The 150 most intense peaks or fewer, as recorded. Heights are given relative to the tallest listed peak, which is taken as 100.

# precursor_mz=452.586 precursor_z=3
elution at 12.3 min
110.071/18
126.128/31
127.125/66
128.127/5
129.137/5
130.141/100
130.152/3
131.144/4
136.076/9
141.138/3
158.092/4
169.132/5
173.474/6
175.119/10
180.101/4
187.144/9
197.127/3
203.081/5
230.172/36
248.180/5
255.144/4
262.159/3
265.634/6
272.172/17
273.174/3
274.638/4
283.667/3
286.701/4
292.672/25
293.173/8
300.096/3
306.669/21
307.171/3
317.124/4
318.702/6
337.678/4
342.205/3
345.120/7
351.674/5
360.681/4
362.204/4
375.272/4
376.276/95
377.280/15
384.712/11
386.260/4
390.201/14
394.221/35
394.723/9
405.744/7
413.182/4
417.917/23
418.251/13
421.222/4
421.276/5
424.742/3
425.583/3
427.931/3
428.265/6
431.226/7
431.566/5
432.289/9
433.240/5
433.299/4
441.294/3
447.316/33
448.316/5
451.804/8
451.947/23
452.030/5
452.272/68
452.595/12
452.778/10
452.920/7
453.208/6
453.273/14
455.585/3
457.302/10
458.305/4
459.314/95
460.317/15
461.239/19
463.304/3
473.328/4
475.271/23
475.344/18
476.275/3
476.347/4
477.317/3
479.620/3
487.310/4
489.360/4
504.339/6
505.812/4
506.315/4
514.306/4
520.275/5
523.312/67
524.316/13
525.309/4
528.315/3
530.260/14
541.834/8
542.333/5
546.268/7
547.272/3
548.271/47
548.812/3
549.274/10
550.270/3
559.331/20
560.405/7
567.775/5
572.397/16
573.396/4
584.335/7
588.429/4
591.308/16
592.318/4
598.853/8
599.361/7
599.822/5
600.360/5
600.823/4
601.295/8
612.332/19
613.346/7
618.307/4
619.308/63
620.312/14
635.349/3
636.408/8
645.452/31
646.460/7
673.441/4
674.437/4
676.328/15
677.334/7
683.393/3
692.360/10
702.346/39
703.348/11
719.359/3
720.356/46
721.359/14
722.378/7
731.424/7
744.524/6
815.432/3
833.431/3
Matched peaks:
376.276 y1 +K[+229.1629]
523.312 y2 +M[+15.9949]
262.159 y2^2
318.702 y3^2 +I
390.201 b1 +[+229.1629]-C[+57.0215]
461.239 b2 +A
548.271 b3 +S
619.308 b4 +A
720.356 b5 +T
459.314 y2-CH4SO
572.397 y3-CH4SO
286.701 y3-CH4SO^2
673.441 y4-CH4SO
475.271 y7-NH3^2
530.260 b3-H2O
601.295 b4-H2O
702.346 b5-H2O
815.432 b6-H2O
362.204 a1
433.240 a2
520.275 a3
591.308 a4
692.360 a5
230.172 tag ion
126.128 reporter
127.125 reporter
128.127 reporter
129.137 reporter
130.141 reporter
131.144 reporter
377.280 y1 isotope
460.317 y2-CH4SO isotope
524.316 y2 isotope
549.274 b3 isotope
573.396 y3-CH4SO isotope
620.312 b4 isotope
703.348 b5-H2O isotope
721.359 b5 isotope
Top hit: [+229.1629]-C[+57.0215]ASATIM[+15.9949]K[+229.1629], probability 0.99
Modifications: a TMT 6/10/11-plex tag on the N-terminus, carbamidomethylation on C1, oxidation on M7 and a TMT 6/10/11-plex tag on K8; Monoisotopic mass: 1354.7354 Da; Share of listed intensity explained: 52%; Bonds covered: 7 of 7

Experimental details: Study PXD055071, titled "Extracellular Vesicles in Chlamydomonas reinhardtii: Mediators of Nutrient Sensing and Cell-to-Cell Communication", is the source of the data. The sample derives from Chlamydomonas reinhardtii. The sample: material: extracellular vesicles from culture medium. The peptides result from digestion with trypsin. Note that the data were acquired on Orbitrap Fusion with HCD fragmentation.